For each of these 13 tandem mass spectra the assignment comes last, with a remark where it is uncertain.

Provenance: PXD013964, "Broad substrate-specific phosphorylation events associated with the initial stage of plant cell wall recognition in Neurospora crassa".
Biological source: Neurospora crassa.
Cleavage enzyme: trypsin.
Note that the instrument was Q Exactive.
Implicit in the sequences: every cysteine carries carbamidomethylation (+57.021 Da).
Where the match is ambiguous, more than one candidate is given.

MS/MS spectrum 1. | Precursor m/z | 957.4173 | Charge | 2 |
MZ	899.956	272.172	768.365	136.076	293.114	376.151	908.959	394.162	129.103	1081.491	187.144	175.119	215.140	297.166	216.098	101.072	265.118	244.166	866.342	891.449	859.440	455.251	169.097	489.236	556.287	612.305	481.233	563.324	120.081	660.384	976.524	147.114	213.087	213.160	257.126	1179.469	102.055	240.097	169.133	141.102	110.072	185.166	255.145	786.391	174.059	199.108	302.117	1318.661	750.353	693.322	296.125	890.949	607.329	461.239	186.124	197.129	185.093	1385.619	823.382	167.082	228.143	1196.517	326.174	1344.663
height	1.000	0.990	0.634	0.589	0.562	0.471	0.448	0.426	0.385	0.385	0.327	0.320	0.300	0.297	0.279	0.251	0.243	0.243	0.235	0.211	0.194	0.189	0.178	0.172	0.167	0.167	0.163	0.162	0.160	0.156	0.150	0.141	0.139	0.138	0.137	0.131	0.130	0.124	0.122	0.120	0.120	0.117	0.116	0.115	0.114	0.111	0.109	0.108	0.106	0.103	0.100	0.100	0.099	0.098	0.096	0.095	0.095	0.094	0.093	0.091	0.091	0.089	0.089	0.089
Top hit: YETLLDPTDPDTNS[Phospho]PR
Match probability: 85%
Also possible: YETLLDPTDPDT[Phospho]NSPR (5%)
The doubt is over which residue is modified.
Stretches of unproven order: Y1-E2, L4-D6, P7-D9, P10-S14
Peak labels (best match): Imm-E 102.055, Imm-Y 136.076, y1 175.119, y2-NH3 255.145, a2 265.118, y2 272.172, b2 293.114, int(LDP) 326.174, b3-H2O 376.151, b3 394.162, b4-H2O 489.236, y5-H3PO4 556.287, y7-H3PO4 768.365, y7 866.342, y10-H3PO4 1081.491, y10 1179.469, y11-H3PO4 1196.517

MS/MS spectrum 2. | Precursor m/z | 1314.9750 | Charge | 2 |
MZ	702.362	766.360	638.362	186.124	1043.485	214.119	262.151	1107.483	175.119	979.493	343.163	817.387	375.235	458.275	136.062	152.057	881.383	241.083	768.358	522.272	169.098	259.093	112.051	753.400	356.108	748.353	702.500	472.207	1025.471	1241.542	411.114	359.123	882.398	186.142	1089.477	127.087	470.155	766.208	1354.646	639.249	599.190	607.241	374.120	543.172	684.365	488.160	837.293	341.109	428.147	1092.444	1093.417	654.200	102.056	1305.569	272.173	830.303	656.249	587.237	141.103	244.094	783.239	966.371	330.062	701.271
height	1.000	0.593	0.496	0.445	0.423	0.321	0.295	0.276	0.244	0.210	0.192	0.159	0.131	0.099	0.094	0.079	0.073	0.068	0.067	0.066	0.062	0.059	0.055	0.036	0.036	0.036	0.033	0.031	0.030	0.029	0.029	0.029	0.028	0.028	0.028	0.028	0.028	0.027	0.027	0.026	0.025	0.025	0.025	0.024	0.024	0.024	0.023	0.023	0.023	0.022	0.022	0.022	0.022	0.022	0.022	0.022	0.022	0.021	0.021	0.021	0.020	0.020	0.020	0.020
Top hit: EEEET[Phospho]QGAEEEEEDIYDAT[Phospho]PR
Match probability: 40%
Peak labels: a1 102.056, y1 175.119, b2-H2O 241.083, b2 259.093, y2 272.173, y5 639.249, y16^2 966.371

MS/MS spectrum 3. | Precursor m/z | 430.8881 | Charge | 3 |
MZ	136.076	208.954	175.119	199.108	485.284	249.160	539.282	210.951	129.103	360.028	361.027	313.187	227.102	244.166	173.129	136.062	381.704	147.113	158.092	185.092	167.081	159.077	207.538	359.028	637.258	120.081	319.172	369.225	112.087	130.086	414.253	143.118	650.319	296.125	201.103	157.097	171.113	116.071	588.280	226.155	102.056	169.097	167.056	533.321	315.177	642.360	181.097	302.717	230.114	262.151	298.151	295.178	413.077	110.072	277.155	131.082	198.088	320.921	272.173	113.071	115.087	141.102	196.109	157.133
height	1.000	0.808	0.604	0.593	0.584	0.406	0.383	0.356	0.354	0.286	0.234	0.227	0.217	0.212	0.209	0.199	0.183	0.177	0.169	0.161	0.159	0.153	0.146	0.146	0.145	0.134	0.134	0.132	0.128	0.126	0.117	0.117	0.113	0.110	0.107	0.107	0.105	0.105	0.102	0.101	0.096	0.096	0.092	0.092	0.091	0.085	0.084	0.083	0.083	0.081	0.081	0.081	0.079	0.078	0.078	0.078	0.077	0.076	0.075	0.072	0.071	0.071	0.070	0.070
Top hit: no reliable match

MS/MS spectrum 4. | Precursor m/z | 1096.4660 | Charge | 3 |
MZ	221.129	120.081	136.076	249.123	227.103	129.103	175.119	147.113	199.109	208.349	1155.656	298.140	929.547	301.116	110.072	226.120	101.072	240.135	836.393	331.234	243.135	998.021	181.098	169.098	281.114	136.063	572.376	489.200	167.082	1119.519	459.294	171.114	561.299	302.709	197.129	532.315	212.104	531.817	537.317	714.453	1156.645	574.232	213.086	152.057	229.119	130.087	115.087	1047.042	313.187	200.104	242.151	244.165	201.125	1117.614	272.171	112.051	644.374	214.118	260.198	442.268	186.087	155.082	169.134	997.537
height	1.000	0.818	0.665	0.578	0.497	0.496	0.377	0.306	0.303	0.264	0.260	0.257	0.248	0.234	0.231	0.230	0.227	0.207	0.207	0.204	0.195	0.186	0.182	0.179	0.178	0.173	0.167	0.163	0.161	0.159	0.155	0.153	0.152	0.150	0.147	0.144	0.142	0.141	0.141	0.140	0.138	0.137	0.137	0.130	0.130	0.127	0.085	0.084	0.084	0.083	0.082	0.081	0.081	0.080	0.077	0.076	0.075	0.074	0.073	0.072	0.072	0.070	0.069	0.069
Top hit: unknown

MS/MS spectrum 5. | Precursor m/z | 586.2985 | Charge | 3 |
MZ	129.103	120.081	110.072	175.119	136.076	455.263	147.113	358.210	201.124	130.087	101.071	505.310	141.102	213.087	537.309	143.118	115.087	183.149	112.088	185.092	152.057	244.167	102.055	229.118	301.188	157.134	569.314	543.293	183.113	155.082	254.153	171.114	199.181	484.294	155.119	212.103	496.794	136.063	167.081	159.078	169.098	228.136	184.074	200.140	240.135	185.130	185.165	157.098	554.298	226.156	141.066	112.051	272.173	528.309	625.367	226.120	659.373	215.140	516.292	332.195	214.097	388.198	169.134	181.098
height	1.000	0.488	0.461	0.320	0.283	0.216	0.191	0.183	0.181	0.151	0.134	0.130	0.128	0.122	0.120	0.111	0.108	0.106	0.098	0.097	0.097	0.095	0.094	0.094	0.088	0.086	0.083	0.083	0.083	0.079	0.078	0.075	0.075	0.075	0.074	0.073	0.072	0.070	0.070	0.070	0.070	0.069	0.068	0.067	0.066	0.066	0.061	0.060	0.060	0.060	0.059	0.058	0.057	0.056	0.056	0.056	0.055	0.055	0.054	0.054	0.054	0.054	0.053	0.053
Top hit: no confident match

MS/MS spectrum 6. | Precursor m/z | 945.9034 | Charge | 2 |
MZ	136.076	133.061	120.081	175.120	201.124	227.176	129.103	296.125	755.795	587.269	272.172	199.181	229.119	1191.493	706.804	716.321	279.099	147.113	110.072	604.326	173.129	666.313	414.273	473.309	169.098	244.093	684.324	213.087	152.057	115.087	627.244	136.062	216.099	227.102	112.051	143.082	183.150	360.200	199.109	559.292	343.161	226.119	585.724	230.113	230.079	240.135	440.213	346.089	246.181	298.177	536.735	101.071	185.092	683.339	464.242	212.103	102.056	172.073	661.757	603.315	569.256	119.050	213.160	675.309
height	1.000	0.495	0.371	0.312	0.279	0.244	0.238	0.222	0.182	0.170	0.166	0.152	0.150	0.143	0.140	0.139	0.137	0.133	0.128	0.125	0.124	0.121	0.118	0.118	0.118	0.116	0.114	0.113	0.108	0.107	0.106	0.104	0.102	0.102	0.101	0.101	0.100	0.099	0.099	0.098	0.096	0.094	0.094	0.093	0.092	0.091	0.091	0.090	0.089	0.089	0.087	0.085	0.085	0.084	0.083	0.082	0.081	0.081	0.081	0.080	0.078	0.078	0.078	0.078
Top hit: unknown

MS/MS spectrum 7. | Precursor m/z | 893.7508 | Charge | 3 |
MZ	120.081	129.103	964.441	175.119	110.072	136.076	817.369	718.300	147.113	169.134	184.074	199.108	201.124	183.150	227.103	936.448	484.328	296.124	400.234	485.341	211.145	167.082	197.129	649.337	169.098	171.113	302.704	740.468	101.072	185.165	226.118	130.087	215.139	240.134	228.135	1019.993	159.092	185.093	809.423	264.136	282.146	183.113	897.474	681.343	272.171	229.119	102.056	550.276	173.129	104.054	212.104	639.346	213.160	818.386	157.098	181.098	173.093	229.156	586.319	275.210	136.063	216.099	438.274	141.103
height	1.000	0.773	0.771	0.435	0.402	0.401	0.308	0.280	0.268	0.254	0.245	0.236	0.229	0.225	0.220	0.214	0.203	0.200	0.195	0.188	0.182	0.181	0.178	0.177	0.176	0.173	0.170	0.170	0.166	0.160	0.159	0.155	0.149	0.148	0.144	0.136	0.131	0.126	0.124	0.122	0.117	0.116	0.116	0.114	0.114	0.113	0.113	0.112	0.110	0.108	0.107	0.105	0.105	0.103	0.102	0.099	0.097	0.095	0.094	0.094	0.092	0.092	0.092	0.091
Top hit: MMSRPDVFPPSPESAET[Phospho]PASPLKK
Match probability: 45%
Also possible: MMSRPDVFPPS[Phospho]PESAETPASPLKK (30%); MMSRPDVFPPSPES[Phospho]AETPASPLKK (15%)
The doubt is over which residue is modified.
Peak labels (best match): Imm-E 102.056, Imm-M 104.054, Imm-F 120.081, y1-H2O 129.103, y1-NH3 130.087, y1 147.113, int(PPS-H2O) 264.136, y2 275.210, int(PPS) 282.146, y4 485.341, b6 718.300, y7 740.468, y16-H3PO4^2 809.423, b7 817.369, a8 936.448, b8 964.441

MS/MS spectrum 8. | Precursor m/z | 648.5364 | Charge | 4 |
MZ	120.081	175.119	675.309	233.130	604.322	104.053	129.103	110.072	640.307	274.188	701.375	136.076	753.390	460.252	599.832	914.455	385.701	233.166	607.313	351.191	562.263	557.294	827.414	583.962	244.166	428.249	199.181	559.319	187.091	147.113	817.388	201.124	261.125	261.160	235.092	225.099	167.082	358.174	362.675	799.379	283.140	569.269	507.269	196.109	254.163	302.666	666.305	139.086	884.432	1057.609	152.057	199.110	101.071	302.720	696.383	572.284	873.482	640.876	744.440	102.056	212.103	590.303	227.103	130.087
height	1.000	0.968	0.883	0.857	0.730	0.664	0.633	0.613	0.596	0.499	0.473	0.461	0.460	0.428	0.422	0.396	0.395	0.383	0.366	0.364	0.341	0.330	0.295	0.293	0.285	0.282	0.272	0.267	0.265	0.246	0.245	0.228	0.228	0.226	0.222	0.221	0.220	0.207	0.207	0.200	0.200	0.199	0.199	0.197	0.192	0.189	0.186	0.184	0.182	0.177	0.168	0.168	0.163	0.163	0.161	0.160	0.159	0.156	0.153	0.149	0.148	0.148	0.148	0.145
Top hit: KNDPNAIMPYPES[Phospho]NDEHVGEVR
Match probability: 99%
Stretches of unproven order: K1-D3, P4-N5, P9-E16, G19-E20
Peak labels: Imm-E 102.056, Imm-M 104.053, Imm-H 110.072, Imm-Y 136.076, y1 175.119, y2 274.188, int(PNA) 283.140, b3 358.174, y4 460.252, y5 559.319, y10-H3PO4^2 562.263, b5 569.269, b6 640.307, y12-H3PO4^2 675.309, y6 696.383, b7 753.390, b8 884.432

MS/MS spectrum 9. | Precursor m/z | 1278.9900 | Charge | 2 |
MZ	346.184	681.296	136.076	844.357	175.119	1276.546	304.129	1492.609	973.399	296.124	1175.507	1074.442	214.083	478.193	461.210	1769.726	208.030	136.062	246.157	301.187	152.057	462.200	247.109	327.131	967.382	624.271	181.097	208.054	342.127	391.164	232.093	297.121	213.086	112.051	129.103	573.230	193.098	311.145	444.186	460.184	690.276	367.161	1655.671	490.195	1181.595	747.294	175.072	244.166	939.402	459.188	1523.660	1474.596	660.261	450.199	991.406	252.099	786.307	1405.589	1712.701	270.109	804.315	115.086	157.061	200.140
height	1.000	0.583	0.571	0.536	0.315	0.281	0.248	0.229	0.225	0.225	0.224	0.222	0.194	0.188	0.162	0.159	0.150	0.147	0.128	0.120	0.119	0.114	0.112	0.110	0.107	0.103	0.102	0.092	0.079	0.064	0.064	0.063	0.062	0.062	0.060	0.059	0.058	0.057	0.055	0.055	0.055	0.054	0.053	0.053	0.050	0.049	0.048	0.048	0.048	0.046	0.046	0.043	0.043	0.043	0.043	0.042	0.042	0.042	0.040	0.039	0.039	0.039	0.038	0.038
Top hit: SSGYT[Phospho]PDGGYSETTTEYGYDGNR
Match probability: 98%
Stretches of unproven order: Y4-T5, P6-D7, G21-N22
Peak labels: Imm-Y 136.076, b2-H2O 157.061, b2 175.072, y1 175.119, int(PD) 213.086, b3-H2O 214.083, b3 232.093, int(PDG) 270.109, int(PDGG) 327.131, y3 346.184, y4-NH3 444.186, y4 461.210, b5-H3PO4 478.193, int(PDGGY) 490.195, y5 624.271, y6 681.296, b7-H3PO4 690.276, b8-H3PO4 747.294, b9-H3PO4 804.315, y7 844.357, b10-H3PO4 967.382, y8 973.399, y18^2 991.406, y9 1074.442, y10 1175.507, y11 1276.546, y12 1405.589, y13-H2O 1474.596, y13 1492.609, y14 1655.671, y15 1712.701, y16 1769.726

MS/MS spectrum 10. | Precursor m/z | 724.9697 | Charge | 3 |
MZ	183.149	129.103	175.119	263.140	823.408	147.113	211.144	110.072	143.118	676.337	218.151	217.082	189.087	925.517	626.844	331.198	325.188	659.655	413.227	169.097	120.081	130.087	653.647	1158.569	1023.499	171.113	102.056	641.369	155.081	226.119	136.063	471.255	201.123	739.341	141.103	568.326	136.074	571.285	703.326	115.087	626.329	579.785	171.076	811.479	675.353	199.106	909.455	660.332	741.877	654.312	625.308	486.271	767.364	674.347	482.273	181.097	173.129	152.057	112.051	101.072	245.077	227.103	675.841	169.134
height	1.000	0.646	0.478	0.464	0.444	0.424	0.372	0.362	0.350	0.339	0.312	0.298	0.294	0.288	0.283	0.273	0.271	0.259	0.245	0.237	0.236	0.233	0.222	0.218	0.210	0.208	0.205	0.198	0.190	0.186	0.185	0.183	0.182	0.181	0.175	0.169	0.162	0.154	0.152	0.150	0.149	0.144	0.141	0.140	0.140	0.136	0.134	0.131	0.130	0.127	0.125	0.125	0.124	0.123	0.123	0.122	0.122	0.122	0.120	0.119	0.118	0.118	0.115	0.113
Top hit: RPLDESS[Phospho]S[Phospho]PSRNDQPEAK
Match probability: 45%
Also possible: RPLDES[Phospho]SS[Phospho]PSRNDQPEAK (35%); RPLDES[Phospho]S[Phospho]SPSRNDQPEAK (5%)
The doubt is over which residue is modified.
Peak labels (best match): Imm-Q 101.072, Imm-E 102.056, y1-H2O 129.103, y1-NH3 130.087, y1 147.113, b3-H2O^2 175.119, y2-NH3 201.123, y2 218.151, b4 482.273, y10^2 571.285, b7-H3PO4 767.364

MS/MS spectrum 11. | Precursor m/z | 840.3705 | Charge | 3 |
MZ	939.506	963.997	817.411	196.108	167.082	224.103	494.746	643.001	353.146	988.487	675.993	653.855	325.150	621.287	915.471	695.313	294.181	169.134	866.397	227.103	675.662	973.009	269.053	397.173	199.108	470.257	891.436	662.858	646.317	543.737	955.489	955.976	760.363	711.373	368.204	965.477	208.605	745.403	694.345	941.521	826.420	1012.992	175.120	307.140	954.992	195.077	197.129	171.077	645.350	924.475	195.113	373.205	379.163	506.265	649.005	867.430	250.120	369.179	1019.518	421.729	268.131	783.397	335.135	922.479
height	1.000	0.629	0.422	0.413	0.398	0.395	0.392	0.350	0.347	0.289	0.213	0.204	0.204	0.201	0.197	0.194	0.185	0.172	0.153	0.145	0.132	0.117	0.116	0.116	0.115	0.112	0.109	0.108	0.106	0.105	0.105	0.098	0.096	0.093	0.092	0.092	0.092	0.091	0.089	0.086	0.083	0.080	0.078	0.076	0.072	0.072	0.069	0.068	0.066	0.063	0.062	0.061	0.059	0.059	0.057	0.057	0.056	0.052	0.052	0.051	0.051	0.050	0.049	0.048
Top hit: TS[Phospho]PEPPVPDDQRT[Phospho]PPPPTFAGR
Match probability: 90%
Also possible: T[Phospho]SPEPPVPDDQRT[Phospho]PPPPTFAGR (10%)
The doubt is over which residue is modified.
Stretches of unproven order: T1-S2, P3-E4, P5-V7, P8-D9, D10-T13, P16-G21
Peak labels (best match): b2-H3PO4 171.077, y1 175.120, b3-H3PO4 268.131, b2 269.053, int(PPV) 294.181, y7^2 373.205, b4-H3PO4 397.173, y8^2 421.729, y9^2 470.257, int(PPVPD) 506.265, int(PPVPDD) 621.287, y12-H3PO4^2 653.855, y13-H3PO4^2 711.373, y7 745.403, y13^2 760.363, y15-H3PO4^2 817.411, y15^2 866.397, y17-H3PO4^2 915.471, y9-NH3 922.479, y9 939.506, y18-H3PO4^2 963.997, y18^2 1012.992

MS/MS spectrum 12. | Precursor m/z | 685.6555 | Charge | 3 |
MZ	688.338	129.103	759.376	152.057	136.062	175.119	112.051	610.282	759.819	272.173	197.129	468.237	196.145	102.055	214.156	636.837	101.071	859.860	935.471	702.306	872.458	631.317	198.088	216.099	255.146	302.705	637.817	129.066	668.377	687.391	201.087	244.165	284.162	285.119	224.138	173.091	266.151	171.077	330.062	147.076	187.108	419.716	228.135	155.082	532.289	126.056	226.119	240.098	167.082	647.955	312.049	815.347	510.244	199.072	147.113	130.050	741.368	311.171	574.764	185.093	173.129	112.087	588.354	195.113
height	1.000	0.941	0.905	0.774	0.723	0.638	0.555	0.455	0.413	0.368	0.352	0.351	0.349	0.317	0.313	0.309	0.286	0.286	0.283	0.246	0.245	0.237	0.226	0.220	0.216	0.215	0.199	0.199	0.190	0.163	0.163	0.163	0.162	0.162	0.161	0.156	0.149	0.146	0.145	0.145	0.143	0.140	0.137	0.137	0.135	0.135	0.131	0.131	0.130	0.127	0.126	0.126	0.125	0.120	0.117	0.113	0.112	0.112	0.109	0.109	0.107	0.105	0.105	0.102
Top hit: QSINS[Phospho]TSKEQLAGGSTNPR
Match probability: 55%
Also possible: QSINST[Phospho]SKEQLAGGSTNPR (15%); QSINSTS[Phospho]KEQLAGGSTNPR (15%)
The doubt is over which residue is modified.
Peak labels (best match): a1 101.071, Imm-E 102.055, Imm-R-NH3 112.087, y1 175.119, b2-H2O 198.088, b2-NH3 199.072, b2 216.099, y2-NH3 255.146, y2 272.173, b3-H2O 311.171, y6 631.317, y7 688.338, y8-H2O 741.368, y8 759.376, y9 872.458

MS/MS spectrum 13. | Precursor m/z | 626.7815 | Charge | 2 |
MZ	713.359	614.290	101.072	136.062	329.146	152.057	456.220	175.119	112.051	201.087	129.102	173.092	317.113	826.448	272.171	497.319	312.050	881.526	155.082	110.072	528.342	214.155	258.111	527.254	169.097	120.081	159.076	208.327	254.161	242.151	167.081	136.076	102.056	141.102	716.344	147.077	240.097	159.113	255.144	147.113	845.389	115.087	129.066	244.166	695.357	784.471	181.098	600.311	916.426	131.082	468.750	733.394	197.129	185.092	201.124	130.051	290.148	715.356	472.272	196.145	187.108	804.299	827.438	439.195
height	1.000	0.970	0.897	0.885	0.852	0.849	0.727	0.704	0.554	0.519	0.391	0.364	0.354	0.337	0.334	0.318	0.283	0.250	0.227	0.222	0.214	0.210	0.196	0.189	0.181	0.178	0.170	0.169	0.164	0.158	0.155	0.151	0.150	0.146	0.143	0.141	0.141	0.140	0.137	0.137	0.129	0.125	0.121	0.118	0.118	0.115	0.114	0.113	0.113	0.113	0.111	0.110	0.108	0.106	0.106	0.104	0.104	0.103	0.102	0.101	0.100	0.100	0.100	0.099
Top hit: AEQIVSAPS[Phospho]DR
Match probability: 95%
Also possible: AEQIVS[Phospho]APSDR (5%)
The doubt is over which residue is modified.
Stretches of unproven order: A1-E2, I4-S9
Peak labels (best match): Imm-Q 101.072, Imm-E 102.056, a2 173.092, y1 175.119, b2 201.087, y2 290.148, b3 329.146, y4-H3PO4 456.220, y5-H3PO4 527.254, y6-H3PO4 614.290, y7-H3PO4 713.359, y8-H3PO4 826.448